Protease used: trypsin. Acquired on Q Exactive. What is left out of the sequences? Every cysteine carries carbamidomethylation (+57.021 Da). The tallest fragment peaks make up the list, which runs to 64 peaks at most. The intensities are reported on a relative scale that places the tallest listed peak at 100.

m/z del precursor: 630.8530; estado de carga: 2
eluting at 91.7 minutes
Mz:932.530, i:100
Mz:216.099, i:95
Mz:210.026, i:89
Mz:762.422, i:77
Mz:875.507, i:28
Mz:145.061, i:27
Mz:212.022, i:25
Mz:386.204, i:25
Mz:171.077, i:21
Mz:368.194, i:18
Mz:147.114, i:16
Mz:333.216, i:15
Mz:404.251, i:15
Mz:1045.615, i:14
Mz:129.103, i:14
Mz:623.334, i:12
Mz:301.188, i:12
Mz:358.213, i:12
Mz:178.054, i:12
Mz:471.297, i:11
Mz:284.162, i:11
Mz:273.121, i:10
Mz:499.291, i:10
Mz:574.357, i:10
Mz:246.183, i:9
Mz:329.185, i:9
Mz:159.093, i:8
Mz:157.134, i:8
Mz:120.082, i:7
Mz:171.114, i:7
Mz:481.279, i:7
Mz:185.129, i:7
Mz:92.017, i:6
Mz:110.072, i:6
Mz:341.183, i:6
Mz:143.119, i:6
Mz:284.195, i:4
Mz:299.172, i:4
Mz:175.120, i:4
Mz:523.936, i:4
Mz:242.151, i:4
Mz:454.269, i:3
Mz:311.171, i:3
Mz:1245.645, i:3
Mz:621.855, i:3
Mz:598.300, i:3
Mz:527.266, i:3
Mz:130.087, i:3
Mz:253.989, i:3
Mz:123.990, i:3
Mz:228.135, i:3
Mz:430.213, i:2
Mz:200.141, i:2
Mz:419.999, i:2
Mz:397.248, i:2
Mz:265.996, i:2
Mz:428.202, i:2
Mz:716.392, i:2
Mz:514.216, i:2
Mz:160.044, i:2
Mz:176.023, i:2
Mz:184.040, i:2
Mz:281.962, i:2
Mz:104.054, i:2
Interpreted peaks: y10 (932.530), b3 (216.099), y8 (762.422), y9 (875.507), b2 (145.061), b5 (386.204), b5-H2O (368.194), y1 (147.114), y3 (333.216), y4 (404.251), y11 (1045.615), y1-H2O (129.103), a4 (301.188), a5 (358.213), a6 (471.297), b6 (499.291), y6 (574.357), y2 (246.183), b4 (329.185), internal-AL-CO (157.134), internal-LG (171.114), b6-H2O (481.279), internal-AL (185.129), internal-LG-CO (143.119), internal-GALG (299.172), internal-GAL (242.151), b4-H2O (311.171), precursor-H2O²⁺ (621.855), y1-NH3 (130.087), internal-GGI (228.135), Imm-M (104.054)
Proposed peptides:
  SGALGLMGGIASVK - near certain, 99%
PTMs: none | Chemical formula: C54H97N15O17S | Calculated monoisotopic mass: 1259.6908 Da | Error: +0.5 ppm | Share of listed intensity explained: 68% | Precursor neutral mass: 1259.691 Da